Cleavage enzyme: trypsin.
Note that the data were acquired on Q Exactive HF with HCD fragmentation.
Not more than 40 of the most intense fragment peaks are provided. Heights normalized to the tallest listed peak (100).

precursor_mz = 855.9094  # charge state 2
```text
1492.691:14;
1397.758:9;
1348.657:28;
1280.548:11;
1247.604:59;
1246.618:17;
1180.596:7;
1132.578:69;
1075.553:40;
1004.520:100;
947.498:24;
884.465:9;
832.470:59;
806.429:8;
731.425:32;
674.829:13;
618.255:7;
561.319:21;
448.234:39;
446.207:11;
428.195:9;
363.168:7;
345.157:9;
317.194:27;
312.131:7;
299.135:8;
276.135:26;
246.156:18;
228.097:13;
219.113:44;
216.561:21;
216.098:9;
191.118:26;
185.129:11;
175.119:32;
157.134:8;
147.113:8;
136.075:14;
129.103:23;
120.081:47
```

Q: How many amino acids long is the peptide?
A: A total of 18 residues.

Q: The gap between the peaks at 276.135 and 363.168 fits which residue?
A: Spacing 87.033 -> serine (S), residue mass 87.032.

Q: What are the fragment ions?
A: 175.119 -> y1+ +R, 246.156 -> y2+ +A, 317.194 -> y3+ +A, 448.234 -> y4+ +M, 561.319 -> y5+ +I, 731.425 -> y7+ +GL, 832.470 -> y8+ +T, 947.498 -> y9+ +D, 1004.520 -> y10+ +G, 1075.553 -> y11+ +A, 1132.578 -> y12+ +G, 1247.604 -> y13+ +N(deam), 1348.657 -> y14+ +T, 674.829 -> y14++, 1492.691 -> y16+ +GS, 219.113 -> b2+ +FA, 276.135 -> b3+ +G, 363.168 -> b4+ +S, 345.157 -> b4-H2O+, 446.207 -> b5-H2O+, 618.255 -> b7-H2O+, 191.118 -> a2+, 216.098 -> int. AGS, 120.081 -> imm. F

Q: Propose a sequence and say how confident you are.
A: FAGSTN(deam)GAGDTGLIMAAR
Estimated probability: 99%